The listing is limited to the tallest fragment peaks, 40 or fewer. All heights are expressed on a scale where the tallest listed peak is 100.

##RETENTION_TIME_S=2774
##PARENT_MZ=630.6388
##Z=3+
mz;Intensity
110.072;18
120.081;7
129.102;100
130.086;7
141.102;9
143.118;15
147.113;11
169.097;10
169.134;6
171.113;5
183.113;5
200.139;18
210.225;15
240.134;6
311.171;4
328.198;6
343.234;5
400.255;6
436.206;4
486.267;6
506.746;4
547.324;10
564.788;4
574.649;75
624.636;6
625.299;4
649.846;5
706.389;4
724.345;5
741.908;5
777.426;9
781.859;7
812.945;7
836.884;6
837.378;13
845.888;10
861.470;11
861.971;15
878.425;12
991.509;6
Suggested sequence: AKQDGFDHLTDDFGPVK 99%
Modifications: none | Elemental formula: C84H124N22O28 | Mass error: -0.5 ppm | Intensity explained: 56% | Bonds covered: 10 of 16 | Stretches of unproven order: A1-K2, G5-D7, T10-D12, P15-V16
Fragment ions:
110.07,immonium H
120.08,immonium F
129.10,y1-H2O
130.09,y1-NH3
147.11,y1
183.11,b2-NH3
200.14,b2
311.17,b3-NH3
328.20,b3
343.23,y3
400.26,y4
506.75,b9^2+
547.32,y5
564.79,y10^2+
624.64,p-H2O^3+
724.35,y13^2+
781.86,y14^2+
836.88,y15-H2O^2+
837.38,y15-NH3^2+
845.89,y15^2+
878.43,y8
991.51,y9

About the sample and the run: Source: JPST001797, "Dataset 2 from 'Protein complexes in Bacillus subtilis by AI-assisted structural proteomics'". The biological material was derived from Bacillus subtilis subsp. subtilis str. 168. Sample conditions: strain: 168; material: cell debris (insoluble fraction); treatment: in-cell crosslinking with DSSO; fraction: SCX 14. Digestion protease: trypsin. The peptides were measured on Q Exactive HF.